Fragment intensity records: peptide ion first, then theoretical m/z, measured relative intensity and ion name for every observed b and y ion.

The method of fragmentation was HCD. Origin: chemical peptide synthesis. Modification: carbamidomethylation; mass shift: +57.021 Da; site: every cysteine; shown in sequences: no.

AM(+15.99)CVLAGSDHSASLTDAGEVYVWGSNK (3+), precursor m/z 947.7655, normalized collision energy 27
147.113 (173) [y(1)]
219.080 (332) [b(2)]
261.156 (180) [y(2)]
379.110 (203) [b(3)]
405.209 (679) [y(4)]
478.179 (341) [b(4)]
591.289 (867) [y(5)]
608.758 (133) [b(12)(2+)]
652.274 (115) [b(13)(2+)]
662.300 (145) [b(6)]
690.357 (401) [y(6)]
813.394 (185) [y(15)(2+)]
816.853 (327) [b(16)(2+)]
852.372 (195) [b(17)(2+)]
853.420 (999) [y(7)]
945.404 (187) [b(19)(2+)]
952.489 (608) [y(8)]
1076.470 (168) [b(21)(2+)]
1090.498 (459) [y(21)(2+)]
1126.004 (605) [b(22)(2+)]
1126.017 (605) [y(22)(2+)]
1138.553 (895) [y(10)]
1182.559 (628) [y(23)(2+)]
1209.590 (301) [y(11)]
1232.093 (225) [y(24)(2+)]
1312.108 (390) [y(25)(2+)]
1324.617 (349) [y(12)]
1425.664 (270) [y(13)]
1538.749 (160) [y(14)]

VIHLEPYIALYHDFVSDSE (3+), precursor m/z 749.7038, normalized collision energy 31
148.060 (905) [y(1)]
213.160 (25) [b(2)]
235.092 (999) [y(2)]
345.203 (30) [b(6)(2+)]
350.119 (73) [y(3)]
350.219 (956) [b(3)]
426.734 (27) [b(7)(2+)]
437.151 (89) [y(4)]
463.303 (358) [b(4)]
483.276 (54) [b(8)(2+)]
518.795 (65) [b(9)(2+)]
536.220 (26) [y(5)]
575.337 (19) [b(10)(2+)]
592.345 (776) [b(5)]
683.288 (23) [y(6)]
689.398 (59) [b(6)]
725.398 (67) [b(12)(2+)]
782.912 (421) [b(13)(2+)]
852.461 (244) [b(7)]
856.446 (353) [b(14)(2+)]
905.980 (157) [b(15)(2+)]
949.496 (39) [b(16)(2+)]
965.545 (115) [b(8)]
1007.009 (125) [b(17)(2+)]
1036.583 (141) [b(9)]
1050.526 (30) [b(18)(2+)]
1098.438 (19) [y(9)]
1149.667 (78) [b(10)]
1211.521 (14) [y(10)]
1282.559 (17) [y(11)]
1312.730 (87) [b(11)]

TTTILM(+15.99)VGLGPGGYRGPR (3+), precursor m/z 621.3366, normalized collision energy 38
175.119 (115) [y(1)]
203.103 (216) [b(2)]
272.172 (68) [y(2)]
304.150 (83) [b(3)]
329.193 (140) [y(3)]
430.230 (144) [y(8)(2+)]
458.741 (372) [y(9)(2+)]
515.283 (170) [y(10)(2+)]
543.794 (999) [y(11)(2+)]
593.328 (975) [y(12)(2+)]
666.846 (295) [y(13)(2+)]
705.379 (25) [y(6)]
723.388 (362) [y(14)(2+)]
779.930 (28) [y(15)(2+)]
830.454 (134) [y(16)(2+)]
859.453 (112) [y(8)]
916.475 (174) [y(9)]
1029.559 (36) [y(10)]
1086.580 (115) [y(11)]
1185.649 (26) [y(12)]

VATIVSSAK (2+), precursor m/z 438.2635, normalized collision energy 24
147.113 (203) [y(1)]
171.113 (500) [b(2)]
272.160 (140) [b(3)]
353.211 (112) [y(7)(2+)]
392.214 (98) [y(4)]
491.282 (474) [y(5)]
604.366 (219) [y(6)]
705.414 (999) [y(7)]
776.451 (301) [y(8)]

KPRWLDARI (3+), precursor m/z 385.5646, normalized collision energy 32
132.102 (80) [y(1)]
226.155 (29) [b(2)]
288.203 (43) [y(2)]
359.240 (779) [y(3)]
465.269 (53) [y(7)(2+)]
474.267 (130) [y(4)]
513.796 (999) [y(8)(2+)]
587.351 (51) [y(5)]
773.430 (161) [y(6)]

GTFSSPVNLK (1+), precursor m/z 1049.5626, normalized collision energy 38
147.113 (396) [y(1)]
159.076 (146) [b(2)]
260.197 (458) [y(2)]
374.240 (999) [y(3)]
393.177 (115) [b(4)]
473.308 (164) [y(4)]
570.361 (715) [y(5)]

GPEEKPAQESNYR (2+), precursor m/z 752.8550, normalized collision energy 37
155.081 (198) [b(2)]
175.119 (38) [y(1)]
284.124 (212) [b(3)]
338.182 (15) [y(2)]
413.167 (83) [b(4)]
452.225 (13) [y(3)]
482.728 (31) [y(8)(2+)]
539.257 (73) [y(4)]
541.262 (15) [b(5)]
546.775 (39) [y(9)(2+)]
611.297 (4) [y(10)(2+)]
638.314 (3) [b(6)]
668.300 (33) [y(5)]
675.818 (3) [y(11)(2+)]
709.352 (6) [b(7)]
724.344 (6) [y(12)(2+)]
796.358 (44) [y(6)]
867.396 (74) [y(7)]
964.448 (999) [y(8)]
1092.543 (84) [y(9)]
1221.586 (44) [y(10)]
1350.628 (38) [y(11)]